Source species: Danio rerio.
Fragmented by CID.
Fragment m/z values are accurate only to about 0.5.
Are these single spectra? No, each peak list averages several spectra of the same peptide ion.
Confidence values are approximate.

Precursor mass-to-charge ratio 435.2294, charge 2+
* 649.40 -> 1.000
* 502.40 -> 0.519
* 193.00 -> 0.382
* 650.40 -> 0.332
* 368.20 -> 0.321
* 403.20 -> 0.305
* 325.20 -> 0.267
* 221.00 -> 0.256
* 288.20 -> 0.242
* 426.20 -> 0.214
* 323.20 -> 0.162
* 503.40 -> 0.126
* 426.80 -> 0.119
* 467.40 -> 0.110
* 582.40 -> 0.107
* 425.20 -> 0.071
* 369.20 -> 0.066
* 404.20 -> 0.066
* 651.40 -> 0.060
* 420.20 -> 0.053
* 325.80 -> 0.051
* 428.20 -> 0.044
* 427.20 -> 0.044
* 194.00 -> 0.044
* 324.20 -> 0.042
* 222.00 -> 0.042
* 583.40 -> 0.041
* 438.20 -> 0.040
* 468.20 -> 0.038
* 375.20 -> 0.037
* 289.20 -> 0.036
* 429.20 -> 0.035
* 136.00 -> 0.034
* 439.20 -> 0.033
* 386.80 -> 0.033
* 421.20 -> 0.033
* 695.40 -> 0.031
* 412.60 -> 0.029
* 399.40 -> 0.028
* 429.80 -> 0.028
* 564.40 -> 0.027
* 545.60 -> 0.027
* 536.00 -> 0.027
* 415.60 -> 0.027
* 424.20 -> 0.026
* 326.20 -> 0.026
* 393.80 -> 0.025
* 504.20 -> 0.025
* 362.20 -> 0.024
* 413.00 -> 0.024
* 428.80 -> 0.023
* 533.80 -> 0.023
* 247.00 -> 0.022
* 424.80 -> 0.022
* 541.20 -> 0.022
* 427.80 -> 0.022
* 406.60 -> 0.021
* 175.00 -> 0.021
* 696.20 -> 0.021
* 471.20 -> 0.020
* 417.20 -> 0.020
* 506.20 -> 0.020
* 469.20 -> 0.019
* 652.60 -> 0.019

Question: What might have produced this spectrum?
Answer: {"GYFVDIR": "near certain, 99%"}

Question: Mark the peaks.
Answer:
y5	649.40
y4	502.40
a2	193.00
y5 isotope	650.40
b3	368.20
y3	403.20
y5++	325.20
b2	221.00
y2	288.20
parent-H2O++	426.20
y4 isotope	503.40
b4	467.40
b5	582.40
b3 isotope	369.20
y3 isotope	404.20
b5 isotope	583.40
b4 isotope	468.20
b6	695.40

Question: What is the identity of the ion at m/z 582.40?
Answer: The peak at m/z 582.40 belongs to b5, i.e. the first 5 residues (GYFVD), charge 1+.

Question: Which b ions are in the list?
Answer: b2, b3, b4, b5 and b6.

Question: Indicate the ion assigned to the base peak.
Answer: What appears at m/z 649.40 is y5, namely the last 5 residues (FVDIR), charge 1+.